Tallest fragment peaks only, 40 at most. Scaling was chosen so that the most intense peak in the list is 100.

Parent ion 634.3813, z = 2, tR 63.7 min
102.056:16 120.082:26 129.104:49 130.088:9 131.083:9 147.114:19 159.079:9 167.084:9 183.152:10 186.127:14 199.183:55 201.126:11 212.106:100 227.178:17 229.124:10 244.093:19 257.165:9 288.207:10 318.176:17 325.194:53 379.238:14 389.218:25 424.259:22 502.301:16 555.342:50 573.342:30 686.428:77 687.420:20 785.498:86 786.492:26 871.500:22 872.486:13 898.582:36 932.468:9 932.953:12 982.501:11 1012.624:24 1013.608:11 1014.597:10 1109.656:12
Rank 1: ASPNIVIALAGNK (very high)
Formula: C56H98N16O17 | Precursor mass error: +14.6 ppm | Explained intensity: 58% | Bonds covered: 10 of 12 | Protein: Ras-related protein Rab-5C (RAB5C, P51148) | Location: 123-135 | Termini: one end was not made by the enzyme | Residues the ladder does not order: A1-S2, G11-N12
What each peak is: int PN = 212.106, y8 = 785.498, y7 = 686.428, y11 2+ = 555.342, y1-H2O = 129.104, y9 = 898.582, y6 = 573.342, y4 = 389.218, y10 = 1012.624, int PNIV = 424.259, y1 = 147.114, y3 = 318.176, y5 = 502.301, a2 = 131.083, b2 = 159.079, y1-NH3 = 130.088

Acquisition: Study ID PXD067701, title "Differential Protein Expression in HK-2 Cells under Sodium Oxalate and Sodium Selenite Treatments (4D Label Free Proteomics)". Taxonomy: Homo sapiens. Conditions of this sample: strain: HK-2; material: cells. Cleavage enzyme: trypsin. The fragmentation method was HCD, and the measurements were made on Q Exactive.